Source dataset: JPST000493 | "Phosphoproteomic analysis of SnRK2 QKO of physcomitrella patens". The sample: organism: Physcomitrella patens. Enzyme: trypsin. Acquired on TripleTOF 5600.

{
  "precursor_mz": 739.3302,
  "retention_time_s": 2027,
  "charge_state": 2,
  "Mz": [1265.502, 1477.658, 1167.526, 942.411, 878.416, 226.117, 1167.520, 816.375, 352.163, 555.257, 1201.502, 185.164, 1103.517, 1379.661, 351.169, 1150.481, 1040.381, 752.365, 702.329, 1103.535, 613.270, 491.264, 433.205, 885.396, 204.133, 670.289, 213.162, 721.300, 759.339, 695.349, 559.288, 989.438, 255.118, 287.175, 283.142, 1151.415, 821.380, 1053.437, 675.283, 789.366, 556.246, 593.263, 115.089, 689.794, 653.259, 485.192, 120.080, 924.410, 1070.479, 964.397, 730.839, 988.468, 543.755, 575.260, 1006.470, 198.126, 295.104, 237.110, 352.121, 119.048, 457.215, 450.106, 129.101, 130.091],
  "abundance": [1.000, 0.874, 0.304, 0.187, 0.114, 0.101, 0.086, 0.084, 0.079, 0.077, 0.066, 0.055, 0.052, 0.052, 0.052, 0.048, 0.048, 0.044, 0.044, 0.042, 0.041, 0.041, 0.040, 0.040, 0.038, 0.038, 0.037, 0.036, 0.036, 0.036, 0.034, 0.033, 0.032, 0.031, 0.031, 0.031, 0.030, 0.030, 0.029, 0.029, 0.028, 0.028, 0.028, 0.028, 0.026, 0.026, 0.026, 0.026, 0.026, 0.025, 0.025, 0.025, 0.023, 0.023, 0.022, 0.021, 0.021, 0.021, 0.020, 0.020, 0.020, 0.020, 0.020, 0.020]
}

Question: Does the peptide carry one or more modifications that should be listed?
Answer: Yes, report phosphorylation on S6 and oxidation on M12.

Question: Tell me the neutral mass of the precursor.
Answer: It comes to 1476.646 Da, via (m/z − 1.00728) × 2.

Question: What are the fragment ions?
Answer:
Imm-F	120.080
y(1)-H2O+	129.101
a(2)+	185.164
y(2)+	204.133
b(2)+	213.162
internal PQ	226.117
internal PQG	283.142
y(3)+	351.169
internal FGF	352.163
y(5)+	555.257
y(13)++	689.794
y(7)-CH4SO+	695.349
y(6)+	702.329
y(7)+	759.339
y(8)+	816.375
y(9)-H3PO4+	885.396
y(10)-H3PO4+	942.411
y(10)+	1040.381
y(11)-H3PO4+	1070.479
y(11)-NH3+	1151.415
y(12)-H3PO4+	1167.526
y(12)-CH4SO+	1201.502
y(12)+	1265.502
precursor+	1477.658

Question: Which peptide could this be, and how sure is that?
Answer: VLPQGS(+79.97)GGFGFM(+15.99)GK (confident, 99%)

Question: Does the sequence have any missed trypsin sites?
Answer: None were missed.

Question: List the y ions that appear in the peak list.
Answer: y2, y3, y5, y6, y7, y8, y10, y12 and y13.

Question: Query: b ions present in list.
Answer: b2.

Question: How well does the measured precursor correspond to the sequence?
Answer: Error in ppm: -1.0 (calculated m/z 739.3309).